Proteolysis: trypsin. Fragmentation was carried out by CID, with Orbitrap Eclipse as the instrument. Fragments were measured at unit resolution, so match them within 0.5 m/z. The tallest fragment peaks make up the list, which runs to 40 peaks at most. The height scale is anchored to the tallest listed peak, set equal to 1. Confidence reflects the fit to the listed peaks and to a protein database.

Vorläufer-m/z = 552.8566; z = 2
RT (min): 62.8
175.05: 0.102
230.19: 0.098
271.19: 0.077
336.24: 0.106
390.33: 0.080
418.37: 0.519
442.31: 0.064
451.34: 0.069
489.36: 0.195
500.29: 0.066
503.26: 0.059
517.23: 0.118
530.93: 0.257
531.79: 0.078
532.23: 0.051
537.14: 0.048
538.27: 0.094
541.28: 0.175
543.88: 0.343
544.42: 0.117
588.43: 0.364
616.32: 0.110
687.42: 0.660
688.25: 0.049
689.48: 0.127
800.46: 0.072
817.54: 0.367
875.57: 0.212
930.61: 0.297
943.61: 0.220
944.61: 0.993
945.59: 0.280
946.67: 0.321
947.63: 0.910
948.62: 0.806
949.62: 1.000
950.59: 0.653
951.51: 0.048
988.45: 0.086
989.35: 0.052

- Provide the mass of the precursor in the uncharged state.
  1103.699 Da = 2 × (m/z − 1.00728).

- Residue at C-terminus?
  R (arginine).

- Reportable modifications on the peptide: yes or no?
  Yes. To be listed: a TMTpro tag on the N-terminus.

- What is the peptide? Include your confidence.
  {"[TMTpro]-IAVTQLR": "99%"}

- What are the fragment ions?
  175.05 y1, 517.23 y4, 616.32 y5, 687.42 y6, 418.37 b1, 489.36 b2, 588.43 b3, 689.48 b4, 817.54 b5, 930.61 b6, 271.19 y2-NH3, 500.29 y4-NH3, 800.46 b5-NH3, 390.33 a1, 543.88 prec-H2O++, 688.25 y6 isotope